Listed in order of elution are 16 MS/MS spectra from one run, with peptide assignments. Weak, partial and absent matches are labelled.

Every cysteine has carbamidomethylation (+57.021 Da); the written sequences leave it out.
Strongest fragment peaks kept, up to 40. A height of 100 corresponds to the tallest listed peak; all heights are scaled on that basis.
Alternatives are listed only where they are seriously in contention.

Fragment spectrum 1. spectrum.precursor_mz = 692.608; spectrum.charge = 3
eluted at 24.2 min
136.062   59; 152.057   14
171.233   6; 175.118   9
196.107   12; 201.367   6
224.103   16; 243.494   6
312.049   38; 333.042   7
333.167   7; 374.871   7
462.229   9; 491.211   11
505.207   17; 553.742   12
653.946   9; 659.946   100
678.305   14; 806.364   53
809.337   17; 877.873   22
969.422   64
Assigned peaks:
ion	m/z
y1+ +R	175.118
y4+ +GTE	462.229
y6+ +SE	678.305
y7+ +Q	806.364
y8+ +Y	969.422
y9++ +H	553.742
y14++	809.337
y15++ +H	877.873
b3-H3PO4+	224.103
b10-H3PO4++	505.207
precursor-H3PO4+++	659.946
Top hit: GS[Phospho]PHSSSSYHYQSEGTER
Conf.: very likely

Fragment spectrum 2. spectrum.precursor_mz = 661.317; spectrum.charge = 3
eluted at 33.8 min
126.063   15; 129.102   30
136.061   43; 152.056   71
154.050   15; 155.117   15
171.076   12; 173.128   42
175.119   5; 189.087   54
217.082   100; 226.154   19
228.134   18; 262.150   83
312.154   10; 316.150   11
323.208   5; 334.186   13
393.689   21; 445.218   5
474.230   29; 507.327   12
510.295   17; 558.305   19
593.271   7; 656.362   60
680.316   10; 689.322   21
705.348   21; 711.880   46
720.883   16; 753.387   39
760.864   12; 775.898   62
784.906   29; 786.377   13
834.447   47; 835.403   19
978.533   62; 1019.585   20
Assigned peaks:
ion	m/z
y1+ +R	175.119
y2+ +S	262.150
y6+	689.322
y7+ +P	786.377
y7++	393.689
b2+ +KP	226.154
b5+ +APL	507.327
Top hit: KPAPLPPSSS[Phospho]PGPPSQDSR
Conf.: toss-up
Alternative assignments: KPAPLPPSS[Phospho]SPGPPSQDSR - long shot; KPAPLPPS[Phospho]SSPGPPSQDSR - long shot
The peaks do not settle the modification site.

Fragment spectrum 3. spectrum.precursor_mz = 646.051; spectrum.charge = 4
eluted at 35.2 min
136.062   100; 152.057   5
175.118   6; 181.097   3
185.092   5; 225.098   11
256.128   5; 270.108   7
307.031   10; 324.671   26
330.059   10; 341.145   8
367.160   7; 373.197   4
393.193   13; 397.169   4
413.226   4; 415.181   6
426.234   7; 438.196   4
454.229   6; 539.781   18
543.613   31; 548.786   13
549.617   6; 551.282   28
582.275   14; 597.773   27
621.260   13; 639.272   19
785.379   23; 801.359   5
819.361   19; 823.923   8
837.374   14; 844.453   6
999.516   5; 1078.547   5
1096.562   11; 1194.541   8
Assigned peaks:
ion	m/z
y1+ +R	175.118
y3+ +TH	413.226
y10+	1194.541
y10++	597.773
y16+++	582.275
b2+ +HS	225.098
b6+	639.272
b8+ +PT	837.374
y9-H3PO4+	999.516
y10-H3PO4+	1096.562
y10-H3PO4++	548.786
y16-H3PO4++	823.923
b6-H2O+	621.260
b8-H2O+	819.361
internal-PGD	270.108
internal-PGDA	341.145
internal-PPGD	367.160
internal-PTSE	415.181
internal-PPGDA	438.196
internal-PGDAL	454.229
internal-PPGDAL	551.282
Top hit: HSPTSEPTPPGDALPPVSS[Phospho]PHTHR
Conf.: likely
Alternative assignments: HSPTSEPTPPGDALPPVS[Phospho]SPHTHR - long shot
The peaks do not settle the modification site.

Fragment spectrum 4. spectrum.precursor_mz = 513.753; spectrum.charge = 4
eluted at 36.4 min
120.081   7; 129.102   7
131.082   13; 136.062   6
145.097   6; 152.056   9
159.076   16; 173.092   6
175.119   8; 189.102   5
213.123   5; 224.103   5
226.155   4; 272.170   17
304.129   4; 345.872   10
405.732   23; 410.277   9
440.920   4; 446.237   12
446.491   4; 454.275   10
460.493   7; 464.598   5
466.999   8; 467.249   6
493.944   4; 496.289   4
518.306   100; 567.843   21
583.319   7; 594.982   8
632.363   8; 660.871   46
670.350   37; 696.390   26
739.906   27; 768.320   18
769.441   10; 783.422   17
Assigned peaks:
ion	m/z
y1+ +R	175.119
y7++	405.732
y9++ +PK	518.306
y9+++	345.872
y10++ +V	567.843
y11++ +E	632.363
y12++ +G	660.871
y12+++	440.920
y13++ +A	696.390
y13+++	464.598
y14++ +S	739.906
y15++ +S	783.422
b2+ +AT	173.092
a2+	145.097
internal-SA-CO	131.082
internal-SA	159.076
internal-PK	226.155
immonium F	120.081
Top hit: ATS[Phospho]FSSAGEVPKPRPPSTR
Conf.: very likely
Alternative assignments: AT[Phospho]SFSSAGEVPKPRPPSTR - long shot
The peaks do not settle the modification site.

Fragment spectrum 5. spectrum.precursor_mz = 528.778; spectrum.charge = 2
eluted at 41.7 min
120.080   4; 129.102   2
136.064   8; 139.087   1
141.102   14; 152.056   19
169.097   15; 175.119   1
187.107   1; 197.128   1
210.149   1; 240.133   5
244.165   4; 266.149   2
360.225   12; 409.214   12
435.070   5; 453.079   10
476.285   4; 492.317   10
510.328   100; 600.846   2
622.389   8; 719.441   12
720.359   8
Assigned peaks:
ion	m/z
y2+ +PK	244.165
y7++	409.214
b2+ +AP	169.097
b3+ +A	240.133
y1-H2O+	129.102
y6-H3PO4+	622.389
y7-H3PO4+	719.441
y7-H3PO4++	360.225
a2+	141.102
internal-PAP	266.149
Top hit: APAPPVLS[Phospho]PK
Conf.: very likely

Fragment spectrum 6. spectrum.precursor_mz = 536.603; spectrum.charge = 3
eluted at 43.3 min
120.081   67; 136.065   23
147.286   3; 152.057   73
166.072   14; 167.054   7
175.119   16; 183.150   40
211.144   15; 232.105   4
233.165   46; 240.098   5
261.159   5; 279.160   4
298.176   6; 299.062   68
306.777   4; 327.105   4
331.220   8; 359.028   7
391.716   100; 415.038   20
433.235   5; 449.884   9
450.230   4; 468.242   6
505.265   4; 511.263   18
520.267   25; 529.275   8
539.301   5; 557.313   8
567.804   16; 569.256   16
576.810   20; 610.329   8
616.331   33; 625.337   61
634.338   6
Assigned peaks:
ion	m/z
y1+ +R	175.119
y2+ +R	331.220
y4+ +PE	557.313
y4++	279.160
y6++ +PQ	391.716
y9++ +SST[Phospho]	569.256
y11+++ +PI	449.884
b2+ +FL	261.159
y4-H2O+	539.301
y7-H3PO4++	433.235
y9-H3PO4++	520.267
y10-H3PO4++	576.810
y11-H3PO4++	625.337
a2+	233.165
internal-LP-CO	183.150
internal-LP	211.144
internal-PIS	298.176
internal-QPER	511.263
immonium F	120.081
Top hit: FLPISST[Phospho]PQPERR
Conf.: likely
Alternative assignments: FLPIS[Phospho]STPQPERR - long shot; FLPISS[Phospho]TPQPERR - long shot
The peaks do not settle the modification site.

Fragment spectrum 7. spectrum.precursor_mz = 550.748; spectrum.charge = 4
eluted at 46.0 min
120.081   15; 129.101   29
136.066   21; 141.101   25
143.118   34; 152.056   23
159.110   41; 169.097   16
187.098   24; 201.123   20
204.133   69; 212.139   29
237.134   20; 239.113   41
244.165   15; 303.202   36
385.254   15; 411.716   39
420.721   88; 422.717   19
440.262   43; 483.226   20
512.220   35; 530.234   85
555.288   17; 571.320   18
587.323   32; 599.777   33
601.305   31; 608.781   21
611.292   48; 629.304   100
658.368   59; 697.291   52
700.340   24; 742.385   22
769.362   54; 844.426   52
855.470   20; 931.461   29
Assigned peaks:
ion	m/z
y2+ +GK	204.133
y3+ +V	303.202
y4+ +H	440.262
y5+ +F	587.323
y6+ +A	658.368
y8+ +GE	844.426
y8++	422.717
y9+ +S	931.461
b2+ +HT	239.113
b5+ +FSG	530.234
b6+ +V	629.304
b7+ +A	700.340
y1-H2O+	129.101
y12-H3PO4++	608.781
b5-H2O+	512.220
b6-H2O+	611.292
b8-H2O+	769.362
a6+	601.305
internal-HV	237.134
immonium F	120.081
Top hit: HTFSGVASVES[Phospho]SSGEAFHVGK
Conf.: likely
Alternative assignments: HTFSGVASVESS[Phospho]SGEAFHVGK - long shot; HTFSGVAS[Phospho]VESSSGEAFHVGK - long shot
The peaks do not settle the modification site.

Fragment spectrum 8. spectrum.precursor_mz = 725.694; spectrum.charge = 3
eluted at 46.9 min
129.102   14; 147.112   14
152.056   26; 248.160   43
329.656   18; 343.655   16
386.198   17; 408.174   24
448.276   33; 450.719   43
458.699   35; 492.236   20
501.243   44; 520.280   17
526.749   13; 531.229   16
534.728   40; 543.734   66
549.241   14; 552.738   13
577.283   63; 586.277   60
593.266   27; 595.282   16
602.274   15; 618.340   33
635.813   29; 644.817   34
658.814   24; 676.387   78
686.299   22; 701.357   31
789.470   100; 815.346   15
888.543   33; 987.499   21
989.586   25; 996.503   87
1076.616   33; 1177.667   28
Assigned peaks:
ion	m/z
y1+ +K	147.112
y2+ +T	248.160
y4+ +TV	448.276
y6+ +VE	676.387
y7+ +L	789.470
y8+ +V	888.543
y9+ +T	989.586
y10+ +S	1076.616
y11+ +T	1177.667
y1-H2O+	129.102
b8-H3PO4++	386.198
b9-H3PO4++	450.719
b10-H3PO4++	501.243
b12-H3PO4++	595.282
b13-H3PO4++	644.817
b14-H3PO4++	701.357
Top hit: LS[Phospho]GGHSLHETSTVLVETVTK
Conf.: likely
Alternative assignments: LSGGHS[Phospho]LHETSTVLVETVTK - long shot
The peaks do not settle the modification site.

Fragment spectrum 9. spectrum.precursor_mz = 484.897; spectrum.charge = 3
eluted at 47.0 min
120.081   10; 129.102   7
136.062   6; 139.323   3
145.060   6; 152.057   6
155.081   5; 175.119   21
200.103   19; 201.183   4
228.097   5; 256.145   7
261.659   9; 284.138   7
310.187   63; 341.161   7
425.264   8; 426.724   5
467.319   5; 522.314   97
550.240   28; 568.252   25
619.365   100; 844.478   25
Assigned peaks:
ion	m/z
y1+ +R	175.119
y3+ +LH	425.264
y4+ +P	522.314
y4++	261.659
y5+ +P	619.365
y5++	310.187
y8+ +GPA	844.478
b2+ +GS	145.060
b3-H3PO4+	228.097
b6-H3PO4+	568.252
internal-GP	155.081
internal-PW-CO	256.145
internal-PW	284.138
internal-PWG	341.161
Top hit: GST[Phospho]PWGPAPPLHR
Conf.: very likely
Alternative assignments: GS[Phospho]TPWGPAPPLHR - long shot
The peaks do not settle the modification site.

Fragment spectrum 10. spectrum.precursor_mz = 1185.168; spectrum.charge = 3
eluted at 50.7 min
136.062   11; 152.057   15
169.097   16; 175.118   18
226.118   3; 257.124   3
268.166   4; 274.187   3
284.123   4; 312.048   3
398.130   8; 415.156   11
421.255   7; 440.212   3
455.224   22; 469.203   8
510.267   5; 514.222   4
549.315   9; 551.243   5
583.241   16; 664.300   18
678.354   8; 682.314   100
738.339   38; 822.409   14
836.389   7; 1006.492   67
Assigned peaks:
ion	m/z
y1+ +R	175.118
y2+ +V	274.187
y3+ +F	421.255
y4+ +Q	549.315
y5+ +E	678.354
y7+ +GS	822.409
y8++ +S	455.224
y9+ +P	1006.492
b5+	415.156
b7+ +PA	583.241
b8+ +V	682.314
y15-H3PO4++	836.389
b5-NH3+	398.130
b8-H2O+	664.300
internal-PA	169.097
internal-QP	226.118
internal-QQ	257.124
internal-PAV	268.166
internal-DPA	284.123
Top hit: GGQGDPAVPTQQPADPST[Phospho]PEQQNS[Phospho]PSGSEQFVR
Conf.: toss-up
Alternative assignments: GGQGDPAVPTQQPADPS[Phospho]TPEQQNS[Phospho]PSGSEQFVR - long shot; GGQGDPAVPT[Phospho]QQPADPSTPEQQNS[Phospho]PSGSEQFVR - long shot
The peaks do not settle the modification site.

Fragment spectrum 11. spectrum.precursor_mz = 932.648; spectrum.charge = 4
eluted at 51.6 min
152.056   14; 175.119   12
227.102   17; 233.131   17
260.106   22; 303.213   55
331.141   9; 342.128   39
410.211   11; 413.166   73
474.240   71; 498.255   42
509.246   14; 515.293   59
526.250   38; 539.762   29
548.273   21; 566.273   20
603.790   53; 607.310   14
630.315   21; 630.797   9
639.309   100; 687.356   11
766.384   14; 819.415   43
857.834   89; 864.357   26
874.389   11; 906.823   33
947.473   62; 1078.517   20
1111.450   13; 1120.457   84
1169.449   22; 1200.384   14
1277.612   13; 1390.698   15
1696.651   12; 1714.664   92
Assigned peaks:
ion	m/z
y1+ +R	175.119
y2+ +K	303.213
y4+ +PD	515.293
y5+ +D	630.315
y7+ +ED	874.389
y15++	906.823
y20++	1169.449
b5+	566.273
b8+ +PGV	819.415
b8++	410.211
b9+ +Q	947.473
b9++	474.240
b10+ +M	1078.517
b10++	539.762
b11++ +Q	603.790
b12+ +A	1277.612
b12++	639.309
b13+ +I	1390.698
y15-H3PO4+	1714.664
y15-H3PO4++	857.834
y20-H3PO4++	1120.457
b12-NH3++	630.797
a2+	233.131
internal-PE	227.102
internal-QM	260.106
internal-MQA	331.141
internal-PED	342.128
internal-PEDA	413.166
internal-PEDAI	526.250
Top hit: M[Oxidation]LPHAPGVQMQAIPEDAIPEES[Phospho]GDEDEDDPDKR
Conf.: very likely

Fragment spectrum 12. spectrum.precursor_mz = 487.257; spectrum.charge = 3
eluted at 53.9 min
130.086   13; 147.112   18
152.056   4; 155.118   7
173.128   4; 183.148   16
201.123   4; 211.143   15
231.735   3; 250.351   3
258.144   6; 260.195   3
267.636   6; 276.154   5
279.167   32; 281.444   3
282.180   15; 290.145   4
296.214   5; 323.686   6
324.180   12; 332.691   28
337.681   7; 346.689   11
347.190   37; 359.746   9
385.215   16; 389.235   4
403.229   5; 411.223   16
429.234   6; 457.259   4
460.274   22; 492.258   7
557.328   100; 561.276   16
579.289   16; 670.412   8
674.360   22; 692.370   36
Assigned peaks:
ion	m/z
y1+ +K	147.112
y2+ +E	276.154
y3+ +A	347.190
y4+ +L	460.274
y5+ +P	557.328
y5++	279.167
y6+ +L	670.412
b2+ +SL	201.123
y1-NH3+	130.086
y2-H2O+	258.144
b5-H3PO4+	492.258
b6-H3PO4+	579.289
b6-H3PO4++	290.145
b7-H3PO4+	692.370
b7-H3PO4++	346.689
b8-H3PO4++	403.229
a2+	173.128
internal-LP-CO	183.148
internal-LP	211.143
internal-PLA	282.180
internal-PLAE	411.223
Top hit: SLT[Phospho]AHSLLPLAEK
Conf.: toss-up
Alternative assignments: S[Phospho]LTAHSLLPLAEK - long shot; SLTAHS[Phospho]LLPLAEK - long shot
The peaks do not settle the modification site.

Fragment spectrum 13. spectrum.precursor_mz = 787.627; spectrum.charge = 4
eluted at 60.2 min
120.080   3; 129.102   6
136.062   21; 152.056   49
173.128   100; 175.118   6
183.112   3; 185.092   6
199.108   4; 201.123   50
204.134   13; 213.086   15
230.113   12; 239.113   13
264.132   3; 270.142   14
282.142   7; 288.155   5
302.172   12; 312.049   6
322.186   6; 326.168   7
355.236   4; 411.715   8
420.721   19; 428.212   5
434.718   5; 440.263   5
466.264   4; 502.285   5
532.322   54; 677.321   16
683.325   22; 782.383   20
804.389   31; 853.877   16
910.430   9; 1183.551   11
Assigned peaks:
ion	m/z
y1+ +R	175.118
y2+ +F	322.186
y4+ +PL	532.322
b2+ +TV	201.123
b3+ +S	288.155
b5+ +LT	502.285
y10-H3PO4+	1183.551
y14-H3PO4++	804.389
b2-H2O+	183.112
b3-H2O+	270.142
a2+	173.128
internal-PS	185.092
internal-TP	199.108
internal-PD	213.086
internal-TQ	230.113
internal-PSP-H2O	264.132
internal-PSP	282.142
internal-SLT	302.172
internal-PDL	326.168
internal-PTTQ	428.212
internal-PDLVDH	677.321
immonium F	120.080
Top hit: TVSLTPSPTTQVETPDLVDHDNTS[Phospho]PLFR
Conf.: likely
Alternative assignments: TVSLTPSPTTQVETPDLVDHDNT[Phospho]SPLFR - long shot
The peaks do not settle the modification site.

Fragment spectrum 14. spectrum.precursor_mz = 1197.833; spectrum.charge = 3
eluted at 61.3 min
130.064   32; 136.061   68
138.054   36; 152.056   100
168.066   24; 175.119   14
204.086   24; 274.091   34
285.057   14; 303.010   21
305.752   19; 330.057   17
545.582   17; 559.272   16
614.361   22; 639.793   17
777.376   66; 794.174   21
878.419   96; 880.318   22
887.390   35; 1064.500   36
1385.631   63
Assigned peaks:
ion	m/z
y1+ +R	175.119
y7+	777.376
y8+ +T	878.419
y9+ +W	1064.500
y12+ +SSF	1385.631
b8+	887.390
Top hit: AREEASNESGFWS[Phospho]ADETSTASSFWTGEETSVR
Conf.: long shot
Alternative assignments: AREEASNESGFWSADETS[Phospho]TASSFWTGEETSVR - long shot; AREEASNES[Phospho]GFWSADETSTASSFWTGEETSVR - long shot; AREEASNESGFWSADET[Phospho]STASSFWTGEETSVR - long shot
The peaks do not settle the modification site.

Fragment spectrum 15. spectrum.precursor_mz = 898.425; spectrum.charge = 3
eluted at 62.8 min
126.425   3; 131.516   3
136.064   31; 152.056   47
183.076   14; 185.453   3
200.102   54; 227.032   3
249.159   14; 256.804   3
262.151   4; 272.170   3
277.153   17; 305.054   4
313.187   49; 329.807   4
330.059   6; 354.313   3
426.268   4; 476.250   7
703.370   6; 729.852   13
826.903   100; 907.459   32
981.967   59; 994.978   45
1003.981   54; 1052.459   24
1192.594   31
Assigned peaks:
ion	m/z
y2+ +SR	262.151
y6+	703.370
y8+ +GF	907.459
y11+ +GLD	1192.594
y13++ +HE	729.852
y15++ +PP	826.903
b2+ +AQ	200.102
b3+ +L	313.187
b4+ +Y	476.250
y19-H3PO4++	1003.981
b2-NH3+	183.076
internal-LY-CO	249.159
internal-LY	277.153
Top hit: AQLYLPSTS[Phospho]PPHEGLDGFAQELSR
Conf.: toss-up
Alternative assignments: AQLYLPS[Phospho]TSPPHEGLDGFAQELSR - long shot; AQLYLPST[Phospho]SPPHEGLDGFAQELSR - long shot
The peaks do not settle the modification site.

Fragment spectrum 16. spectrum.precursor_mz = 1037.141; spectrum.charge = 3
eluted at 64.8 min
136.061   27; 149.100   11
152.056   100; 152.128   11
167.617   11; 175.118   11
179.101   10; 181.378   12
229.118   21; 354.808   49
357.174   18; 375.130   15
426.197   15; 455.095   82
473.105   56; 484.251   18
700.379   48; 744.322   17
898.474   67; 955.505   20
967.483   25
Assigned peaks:
ion	m/z
y1+ +R	175.118
y8+	700.379
y10+ +PT	898.474
b2+ +[Acetyl]-SV	229.118
b3+ +Q	357.174
y11-H3PO4+	967.483
y11-H3PO4++	484.251
b4-H2O+	426.197
b8-H2O+	744.322
Top hit: [Acetyl]-SVQSSSGSLEGPPSWSQLSTS[Phospho]PTPGSAAAAR
Conf.: toss-up

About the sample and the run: The sample was sourced from Homo sapiens. Urea lysis, trypsin digestion, Oasis HLB desalting, TiO2 phosphopeptide enrichment; LC-MS/MS on Dionex UltiMate 3000 with Q Exactive Plus, 60 min gradient, data-dependent HCD acquisition. Sample details: material: cancer cell line. Protease used: trypsin. Which instrument? Q Exactive Plus.